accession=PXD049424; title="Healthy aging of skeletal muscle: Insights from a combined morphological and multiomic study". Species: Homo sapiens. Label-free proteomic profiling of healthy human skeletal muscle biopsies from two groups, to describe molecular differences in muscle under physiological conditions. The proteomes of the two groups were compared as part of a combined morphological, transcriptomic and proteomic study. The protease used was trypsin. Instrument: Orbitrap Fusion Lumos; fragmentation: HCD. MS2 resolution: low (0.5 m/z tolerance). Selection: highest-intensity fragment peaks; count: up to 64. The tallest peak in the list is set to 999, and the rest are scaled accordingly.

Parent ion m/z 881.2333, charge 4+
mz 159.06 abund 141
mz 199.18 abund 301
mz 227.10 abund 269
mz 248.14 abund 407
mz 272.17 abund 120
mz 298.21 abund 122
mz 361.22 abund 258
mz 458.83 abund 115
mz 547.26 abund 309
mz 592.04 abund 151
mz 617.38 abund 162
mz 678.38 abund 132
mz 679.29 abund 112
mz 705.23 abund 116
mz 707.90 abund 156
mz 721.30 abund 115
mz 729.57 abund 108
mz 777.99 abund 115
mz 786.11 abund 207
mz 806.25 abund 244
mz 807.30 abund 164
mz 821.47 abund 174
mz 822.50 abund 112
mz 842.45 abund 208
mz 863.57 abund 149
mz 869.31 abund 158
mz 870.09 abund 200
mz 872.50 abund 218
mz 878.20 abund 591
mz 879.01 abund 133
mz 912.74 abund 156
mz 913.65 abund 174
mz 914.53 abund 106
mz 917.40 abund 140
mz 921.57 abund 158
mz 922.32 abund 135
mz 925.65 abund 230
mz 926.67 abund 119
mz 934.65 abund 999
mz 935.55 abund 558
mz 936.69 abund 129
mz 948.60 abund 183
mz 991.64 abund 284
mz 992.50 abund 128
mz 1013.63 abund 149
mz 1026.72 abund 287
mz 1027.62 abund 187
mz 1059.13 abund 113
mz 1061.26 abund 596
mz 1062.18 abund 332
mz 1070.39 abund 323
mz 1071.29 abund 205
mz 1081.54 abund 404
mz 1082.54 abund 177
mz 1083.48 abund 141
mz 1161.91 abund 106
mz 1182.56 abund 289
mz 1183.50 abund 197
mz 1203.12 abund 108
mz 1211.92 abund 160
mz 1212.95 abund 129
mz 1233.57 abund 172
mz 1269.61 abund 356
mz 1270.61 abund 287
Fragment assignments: [(248.14, "y2 +TK"), (361.22, "y3 +I"), (547.26, "y4 +W"), (678.38, "y5 +M"), (1081.54, "y8 +FQQ"), (1182.56, "y9 +T"), (1269.61, "y10 +S"), (227.10, "b2 +II"), (298.21, "b3 +A"), (878.20, "b16++"), (934.65, "b17++ +I"), (1026.72, "b19++ +LA"), (1070.39, "b20++ +S"), (917.40, "y7-NH3"), (925.65, "b17-H2O++"), (1061.26, "b20-H2O++"), (199.18, "a2"), (159.06, "imm(W)"), (1082.54, "y8 M+1"), (1183.50, "y9 M+1"), (1270.61, "y10 M+1")]
Best candidate: IIAPPERKYSVWIGGSILASLSTFQQMWITK with an M+1 precursor (75%); IIAPPERKYSVWIGGSILASLSTFQQ(+0.98)MWITK (5%)
Neutral mass: 3520.904 Da (M+1 peak)